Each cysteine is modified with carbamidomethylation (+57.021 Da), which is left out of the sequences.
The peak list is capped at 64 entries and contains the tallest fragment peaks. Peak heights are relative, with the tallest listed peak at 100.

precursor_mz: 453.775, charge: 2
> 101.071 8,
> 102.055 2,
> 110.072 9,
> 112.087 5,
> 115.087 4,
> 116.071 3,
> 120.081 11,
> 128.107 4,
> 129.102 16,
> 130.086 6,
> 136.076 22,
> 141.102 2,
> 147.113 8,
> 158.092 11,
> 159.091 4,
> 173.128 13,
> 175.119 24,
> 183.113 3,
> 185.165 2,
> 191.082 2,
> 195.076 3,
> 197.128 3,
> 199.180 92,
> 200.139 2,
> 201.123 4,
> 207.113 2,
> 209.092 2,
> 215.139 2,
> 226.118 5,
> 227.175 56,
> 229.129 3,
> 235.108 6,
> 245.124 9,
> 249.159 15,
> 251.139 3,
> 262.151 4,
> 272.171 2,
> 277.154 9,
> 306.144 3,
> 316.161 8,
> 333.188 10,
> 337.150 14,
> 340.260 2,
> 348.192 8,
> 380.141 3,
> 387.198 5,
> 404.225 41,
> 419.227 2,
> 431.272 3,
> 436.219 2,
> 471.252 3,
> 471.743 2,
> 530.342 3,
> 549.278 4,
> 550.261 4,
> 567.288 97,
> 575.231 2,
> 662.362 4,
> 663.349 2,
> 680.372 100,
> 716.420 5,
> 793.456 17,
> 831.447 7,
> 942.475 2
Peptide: LLLSFWK
Conf.: 45%
Other candidates: LLISFWK [45%]
The I/L forms fit the peaks equally well.
Observed mass: 905.535 Da
Assignments, assuming the first: {"immonium F": 120.081, "y1-H2O": 129.102, "y1-NH3": 130.086, "y1": 147.113, "immonium W": 159.091, "internal LS-CO": 173.128, "internal LS-H2O": 183.113, "a2": 199.180, "internal LS": 201.123, "internal SF-CO": 207.113, "b2": 227.175, "internal SF": 235.108, "y2-NH3": 316.161, "y2": 333.188, "b3": 340.260, "internal LSF": 348.192, "y4-H2O": 549.278, "y4-NH3": 550.261, "y4": 567.288, "y5-H2O": 662.362, "y5-NH3": 663.349, "y5": 680.372, "y6": 793.456}

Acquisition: The study's record names Homo sapiens and Mycobacterium tuberculosis H37Rv. The digesting enzyme was trypsin. The instrument was Q Exactive HF-X.